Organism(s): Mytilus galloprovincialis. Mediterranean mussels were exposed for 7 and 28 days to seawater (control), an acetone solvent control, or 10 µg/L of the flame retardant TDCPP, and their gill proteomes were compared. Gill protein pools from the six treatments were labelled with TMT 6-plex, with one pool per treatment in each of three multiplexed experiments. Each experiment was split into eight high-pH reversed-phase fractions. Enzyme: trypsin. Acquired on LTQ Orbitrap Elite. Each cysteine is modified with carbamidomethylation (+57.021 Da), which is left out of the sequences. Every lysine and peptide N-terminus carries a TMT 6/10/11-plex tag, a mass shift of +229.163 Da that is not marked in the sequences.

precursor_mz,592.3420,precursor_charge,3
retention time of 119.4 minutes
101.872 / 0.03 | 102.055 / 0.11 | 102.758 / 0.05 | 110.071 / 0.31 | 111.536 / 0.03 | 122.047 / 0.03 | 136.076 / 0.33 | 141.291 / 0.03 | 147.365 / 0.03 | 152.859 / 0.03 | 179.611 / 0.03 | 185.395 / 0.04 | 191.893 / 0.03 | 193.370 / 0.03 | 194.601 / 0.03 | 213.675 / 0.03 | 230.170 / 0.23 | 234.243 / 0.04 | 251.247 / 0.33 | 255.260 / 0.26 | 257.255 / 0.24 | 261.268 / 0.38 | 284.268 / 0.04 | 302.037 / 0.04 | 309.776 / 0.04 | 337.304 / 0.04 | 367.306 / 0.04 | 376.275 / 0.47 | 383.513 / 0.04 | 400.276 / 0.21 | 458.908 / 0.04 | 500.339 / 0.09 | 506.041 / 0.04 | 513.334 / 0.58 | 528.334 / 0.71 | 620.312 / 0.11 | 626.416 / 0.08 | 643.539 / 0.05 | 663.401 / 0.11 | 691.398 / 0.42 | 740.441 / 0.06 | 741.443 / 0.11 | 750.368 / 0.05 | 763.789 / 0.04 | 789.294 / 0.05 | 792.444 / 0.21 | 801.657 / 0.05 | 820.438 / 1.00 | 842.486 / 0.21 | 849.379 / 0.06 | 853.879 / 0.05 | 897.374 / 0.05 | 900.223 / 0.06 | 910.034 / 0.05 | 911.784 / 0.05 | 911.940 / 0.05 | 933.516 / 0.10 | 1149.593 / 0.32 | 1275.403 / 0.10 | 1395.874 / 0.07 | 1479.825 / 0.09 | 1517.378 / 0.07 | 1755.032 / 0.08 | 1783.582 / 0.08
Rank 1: GLQYEITDLHK [almost certain, 99%]
Formula: C75[13C]8H133N17[15N]2O23
Precursor error: +0.6 ppm
Share of listed intensity explained: 63%
Bonds covered: 9 of 10
Source protein: Receptor-interacting serine/threonine-protein kinase 5 (MGAL_10B022199, A0A8B6D3Z5)
Residues: 433-443
Annotation:
  376.275 y1
  513.334 y2
  626.416 y3
  741.443 y4
  842.486 y5
  400.276 b2
  528.334 b3
  691.398 b4
  820.438 b5
  933.516 b6
  1149.593 b8
  500.339 a3
  663.401 a4
  792.444 a5
  102.055 Imm-E
  110.071 Imm-H
  136.076 Imm-Y
  230.170 intact tag